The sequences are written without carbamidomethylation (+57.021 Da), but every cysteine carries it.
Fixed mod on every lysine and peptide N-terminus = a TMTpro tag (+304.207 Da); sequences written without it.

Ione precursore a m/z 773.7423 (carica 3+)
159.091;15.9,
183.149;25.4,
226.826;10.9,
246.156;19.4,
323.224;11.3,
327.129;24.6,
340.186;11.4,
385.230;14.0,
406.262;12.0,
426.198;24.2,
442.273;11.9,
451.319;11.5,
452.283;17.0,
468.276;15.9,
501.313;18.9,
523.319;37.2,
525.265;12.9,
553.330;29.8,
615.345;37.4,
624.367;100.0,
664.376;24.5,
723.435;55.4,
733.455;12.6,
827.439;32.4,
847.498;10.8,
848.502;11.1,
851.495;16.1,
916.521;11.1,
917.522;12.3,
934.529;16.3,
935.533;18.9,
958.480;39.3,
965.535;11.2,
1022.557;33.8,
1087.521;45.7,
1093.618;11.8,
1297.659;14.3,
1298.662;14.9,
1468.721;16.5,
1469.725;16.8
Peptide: TFAVQGGGPIEMYYGLGVR 0.99
Formula: C100[13C]7H164N24[15N]2O29S
Monoisotopic mass: 2318.2054 Da
Precursor error: -0.1 ppm
Matched intensity: 56%
Backbone bonds with an ion: 12 of 18
Order taken from the database: P9-I10, G15-R19
Peaks accounted for:
  624.367 b(3)
  723.435 b(4)
  1087.521 y(9)
  958.480 y(8)
  1022.557 b(8)
  827.439 y(7)
  553.330 b(2)
  664.376 y(6)
  501.313 y(5)
  1469.725 y(14) isotope
  1468.721 y(14)
  851.495 b(5)
  1298.662 y(11) isotope
  1297.659 y(11)
  406.262 b(1)
  340.186 internal PIE
  965.535 b(7)

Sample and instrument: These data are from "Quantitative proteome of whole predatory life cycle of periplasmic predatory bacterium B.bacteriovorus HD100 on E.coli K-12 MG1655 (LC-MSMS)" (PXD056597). Sample from Bdellovibrio bacteriovorus HD100. Experimental condition: strain: HD100 and K-12 MG1655; material: cell pellet; genotype: wild type; medium: Ca/HEPES buffer. Cleaved with trypsin. For these measurements the instrument was Orbitrap Fusion Lumos.